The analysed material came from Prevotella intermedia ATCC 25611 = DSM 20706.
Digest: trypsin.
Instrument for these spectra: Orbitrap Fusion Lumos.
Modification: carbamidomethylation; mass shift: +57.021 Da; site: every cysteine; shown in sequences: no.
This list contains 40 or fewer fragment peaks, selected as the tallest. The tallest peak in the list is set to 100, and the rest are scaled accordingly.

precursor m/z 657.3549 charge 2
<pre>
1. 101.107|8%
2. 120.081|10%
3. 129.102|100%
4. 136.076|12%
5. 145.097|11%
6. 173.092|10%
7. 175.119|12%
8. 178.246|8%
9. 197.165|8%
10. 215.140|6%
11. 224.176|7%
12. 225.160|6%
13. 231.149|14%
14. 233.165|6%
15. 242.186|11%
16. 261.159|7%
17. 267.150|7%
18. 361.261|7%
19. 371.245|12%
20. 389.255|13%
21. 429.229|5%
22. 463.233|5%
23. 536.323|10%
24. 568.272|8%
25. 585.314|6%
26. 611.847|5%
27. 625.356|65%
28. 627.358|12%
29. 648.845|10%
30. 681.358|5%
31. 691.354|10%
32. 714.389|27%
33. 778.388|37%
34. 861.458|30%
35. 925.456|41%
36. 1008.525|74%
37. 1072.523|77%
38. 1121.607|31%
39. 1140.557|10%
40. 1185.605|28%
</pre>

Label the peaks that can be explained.
101.107  a_1+
120.081  imm(F)
175.119  y_1+
224.176  b_2-H2O+
225.160  b_2-NH3+
242.186  b_2+
361.261  a_3+
371.245  b_3-H2O+
389.255  b_3+
463.233  y_8++
536.323  b_4+
625.356  precursor-CH4SO++
627.358  y_6-CH4SO+
648.845  precursor-NH3++
691.354  y_6+
714.389  y_7-CH4SO+
778.388  y_7+
861.458  y_8-CH4SO+
925.456  y_8+
1008.525  y_9-CH4SO+
1072.523  y_9+
1121.607  y_10-CH4SO+
1185.605  y_10+

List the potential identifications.
* KLFFSGM(ox)NVVR 0.99

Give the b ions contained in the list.
b2, b3 and b4.

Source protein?
Pyruvate kinase (pyk, A0A2M8TLC7), residues 22 to 32 (other genes whose proteins hold it: 2).

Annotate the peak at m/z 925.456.
m/z 925.456 is assigned as y_8+, that is, the last 8 residues (FSGMNVVR), charge 1+.